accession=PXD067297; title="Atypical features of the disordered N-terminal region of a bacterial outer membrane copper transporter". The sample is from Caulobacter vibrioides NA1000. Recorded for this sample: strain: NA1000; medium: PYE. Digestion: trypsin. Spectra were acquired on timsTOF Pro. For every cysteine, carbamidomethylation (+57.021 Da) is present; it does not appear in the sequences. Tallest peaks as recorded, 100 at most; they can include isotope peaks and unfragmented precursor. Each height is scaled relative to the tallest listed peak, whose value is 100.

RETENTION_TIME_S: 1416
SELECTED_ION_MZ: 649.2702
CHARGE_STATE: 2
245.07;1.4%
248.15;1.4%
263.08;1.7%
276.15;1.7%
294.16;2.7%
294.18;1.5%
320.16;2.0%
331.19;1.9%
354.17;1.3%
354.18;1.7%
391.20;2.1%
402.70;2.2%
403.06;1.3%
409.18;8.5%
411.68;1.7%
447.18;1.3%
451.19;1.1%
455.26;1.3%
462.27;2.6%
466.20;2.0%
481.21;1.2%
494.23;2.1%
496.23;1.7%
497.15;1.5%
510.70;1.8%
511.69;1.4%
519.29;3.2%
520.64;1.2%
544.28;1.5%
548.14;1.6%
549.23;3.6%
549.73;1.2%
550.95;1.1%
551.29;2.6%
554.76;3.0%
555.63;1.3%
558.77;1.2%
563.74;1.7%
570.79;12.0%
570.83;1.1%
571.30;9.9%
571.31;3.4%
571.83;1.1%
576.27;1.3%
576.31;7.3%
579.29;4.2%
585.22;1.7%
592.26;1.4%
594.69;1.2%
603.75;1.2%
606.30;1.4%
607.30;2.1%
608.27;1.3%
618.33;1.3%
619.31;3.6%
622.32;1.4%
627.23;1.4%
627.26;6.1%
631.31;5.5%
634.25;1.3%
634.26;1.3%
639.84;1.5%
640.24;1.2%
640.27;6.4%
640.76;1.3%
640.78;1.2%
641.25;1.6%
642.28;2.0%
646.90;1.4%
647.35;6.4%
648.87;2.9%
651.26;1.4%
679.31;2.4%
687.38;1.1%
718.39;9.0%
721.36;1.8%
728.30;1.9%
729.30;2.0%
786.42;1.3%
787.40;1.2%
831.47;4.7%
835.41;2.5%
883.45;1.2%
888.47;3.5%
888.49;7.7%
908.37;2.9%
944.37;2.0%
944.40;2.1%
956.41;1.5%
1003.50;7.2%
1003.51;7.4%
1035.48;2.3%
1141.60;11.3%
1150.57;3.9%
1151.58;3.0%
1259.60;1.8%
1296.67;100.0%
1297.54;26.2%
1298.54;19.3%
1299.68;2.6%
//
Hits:
  [Gln->pyro-Glu]-QIEDTTSDYDK, strong, 85%
  something unlisted, very weak, 15%
Modified residues: cyclisation to pyroglutamate on the N-terminus
Molecular formula: C54H80N12O25
Theoretical neutral mass: 1296.5358 Da
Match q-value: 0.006
Protein: Chaperonin GroEL (groEL, B8H163)
Neutral mass: 1296.526 Da
Order not fixed by the main ion series: Q1-E3, D4-T5, S7-K11
Ion assignments:
ion	m/z
b3	354.17
b4-H2O	451.19
y5	627.26
precursor-H2O(2+)	640.27
precursor-NH3(2+)	640.76
precursor-H2O(2+) M+1	640.78
y6	728.30
y8	944.40
precursor	1297.54
precursor M+1	1298.54
Apparently also in the isolation window: GVHDGLAAGGPAFK (2+), giving y2 294.18, b4 409.18, y4 462.27, y6 576.31, b6 579.29, y7 647.35, y8 718.39, b8 721.36, y9 831.47, b10 835.41, y10 888.49, y11 1003.51